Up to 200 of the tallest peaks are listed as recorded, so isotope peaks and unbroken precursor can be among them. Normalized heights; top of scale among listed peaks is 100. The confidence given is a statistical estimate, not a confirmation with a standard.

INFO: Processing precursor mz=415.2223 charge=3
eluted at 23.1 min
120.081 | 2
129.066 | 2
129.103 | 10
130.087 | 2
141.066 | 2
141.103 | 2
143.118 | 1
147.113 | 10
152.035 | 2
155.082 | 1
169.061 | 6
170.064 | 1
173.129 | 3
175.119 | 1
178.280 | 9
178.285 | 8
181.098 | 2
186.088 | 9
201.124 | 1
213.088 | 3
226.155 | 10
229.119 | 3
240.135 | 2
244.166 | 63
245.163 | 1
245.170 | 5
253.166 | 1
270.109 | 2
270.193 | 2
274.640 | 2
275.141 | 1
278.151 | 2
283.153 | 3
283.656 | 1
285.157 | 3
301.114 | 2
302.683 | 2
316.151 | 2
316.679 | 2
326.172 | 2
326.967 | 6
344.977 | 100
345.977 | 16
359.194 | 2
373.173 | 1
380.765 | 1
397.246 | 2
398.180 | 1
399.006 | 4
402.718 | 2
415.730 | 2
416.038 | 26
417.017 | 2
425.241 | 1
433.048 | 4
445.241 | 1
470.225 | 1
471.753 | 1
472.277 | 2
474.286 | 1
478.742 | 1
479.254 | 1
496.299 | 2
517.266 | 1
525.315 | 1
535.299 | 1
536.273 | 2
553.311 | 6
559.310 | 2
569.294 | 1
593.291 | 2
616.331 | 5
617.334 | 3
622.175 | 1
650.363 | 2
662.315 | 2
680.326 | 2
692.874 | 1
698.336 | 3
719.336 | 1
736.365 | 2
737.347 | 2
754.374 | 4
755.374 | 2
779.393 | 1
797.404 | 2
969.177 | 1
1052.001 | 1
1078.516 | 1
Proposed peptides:
- GQVLTEGSIDPK (99%)
Matched intensity: 34% | Backbone bonds with an ion: 8 of 11 | Order taken from the database: G1-Q2, L4-E6
Matched peaks: 244.17 y2 | 129.10 y1-H2O | 226.16 y2-H2O | 147.11 y1 | 186.09 b2 | 169.06 b2-NH3 | 245.17 y2 M+1 | 616.33 y6 | 754.37 b8-H2O | 285.16 b3 | 617.33 y6 M+1 | 472.28 y4 | 559.31 y5 | 359.19 y3 | 130.09 y1-NH3 | 326.17 internal IDP | 316.15 internal SID | 755.37 b8-H2O M+1 | 170.06 b2-NH3 M+1 | 373.17 internal GSID

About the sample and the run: Sulfo-SDA photo-crosslinking, SDS-PAGE band excision, in-gel digestion, StageTip desalting; 10% injected directly, 90% SEC-fractionated (Superdex Peptide); C18 nanoLC, Orbitrap Fusion Lumos DDA, HCD, charge 3-7+. Protein cleavage by trypsin. For these measurements the instrument was Orbitrap Fusion Lumos.